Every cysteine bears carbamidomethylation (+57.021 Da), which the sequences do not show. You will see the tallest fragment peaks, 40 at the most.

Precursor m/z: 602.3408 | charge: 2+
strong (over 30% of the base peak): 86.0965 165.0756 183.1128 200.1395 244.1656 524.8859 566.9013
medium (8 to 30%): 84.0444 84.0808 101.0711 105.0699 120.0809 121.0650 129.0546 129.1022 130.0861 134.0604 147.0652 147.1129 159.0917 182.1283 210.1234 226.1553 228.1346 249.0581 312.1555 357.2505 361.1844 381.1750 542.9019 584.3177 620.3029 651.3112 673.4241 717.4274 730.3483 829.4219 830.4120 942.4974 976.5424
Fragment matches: y1+ at 147.1129; y2+ at 244.1656; y3+ at 357.2505; y6+ at 717.4274; y9+ at 976.5424; b2+ at 228.1346; y1-H2O+ at 129.1022; y1-NH3+ at 130.0861; y2-H2O+ at 226.1553; b2-H2O+ at 210.1234; b3-NH3+ at 312.1555; b7-H2O+ at 730.3483; b8-H2O+ at 829.4219; b8-NH3+ at 830.4120; b9-H2O+ at 942.4974; a1+ at 101.0711; a2+ at 200.1395; int(FNV) at 361.1844; Imm-Q-NH3 at 84.0444; Imm-K-NH3 at 84.0808; Imm-L/I at 86.0965; Imm-F at 120.0809
Candidate: QVTSAFNVIPK
Match probability: 0.99
Calculated mass: 1202.6659 Da
Mass error: +0.9 ppm
Bonds covered: 5 of 10
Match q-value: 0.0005
Residues the ladder does not order: Q1-V2, T3-A5, F6-V8

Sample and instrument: Sample conditions: organism: Arabidopsis thaliana; strain: Columbia; material: native 2D gel piece of submerged culture medium; genotype: wild type; medium: B5 liquid medium with 1% sucrose; extract: in-gel Lys-C/trypsin digest; in-gel activity: highest active spot. Cleavage enzyme: trypsin. MS/MS on Q Exactive, fragmentation by HCD.